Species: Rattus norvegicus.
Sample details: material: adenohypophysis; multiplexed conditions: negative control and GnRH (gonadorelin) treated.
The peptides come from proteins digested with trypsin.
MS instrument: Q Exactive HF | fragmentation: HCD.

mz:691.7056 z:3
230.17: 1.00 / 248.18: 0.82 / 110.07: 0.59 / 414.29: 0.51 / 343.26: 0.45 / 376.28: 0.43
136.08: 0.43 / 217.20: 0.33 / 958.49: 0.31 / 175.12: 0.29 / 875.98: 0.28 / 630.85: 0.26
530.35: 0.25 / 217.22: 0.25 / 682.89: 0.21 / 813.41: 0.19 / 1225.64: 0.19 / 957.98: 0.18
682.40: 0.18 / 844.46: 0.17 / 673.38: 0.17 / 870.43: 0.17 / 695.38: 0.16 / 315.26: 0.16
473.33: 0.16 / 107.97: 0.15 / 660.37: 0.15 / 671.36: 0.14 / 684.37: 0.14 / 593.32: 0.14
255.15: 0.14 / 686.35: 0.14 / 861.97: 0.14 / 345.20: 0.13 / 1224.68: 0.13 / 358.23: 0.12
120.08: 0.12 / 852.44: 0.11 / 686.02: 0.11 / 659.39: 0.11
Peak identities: 175.12 = y1 +R | 684.37 = y5 | 813.41 = y6 +E | 345.20 = b1 +[TMT6plex]-D | 630.85 = b7 2+ | 695.38 = b8 2+ +E | 255.15 = y2-NH3 | 686.02 = precursor-NH3 3+ | 110.07 = immonium H | 120.08 = immonium F | 230.17 = cleaved tag
First choice: [TMT6plex]-DK[TMT6plex]WGLSDEHFQPR
ID confidence: 90%
Monoisotopic mass: 2072.0845 Da
Precursor error: +5.0 ppm
Bonds covered: 4 of 12
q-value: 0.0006
Protein: Cartilage associated protein (Crtap, A0A096MK61)
Species: Rattus norvegicus
Residues whose order the peaks leave open: K2-D7, H9-P12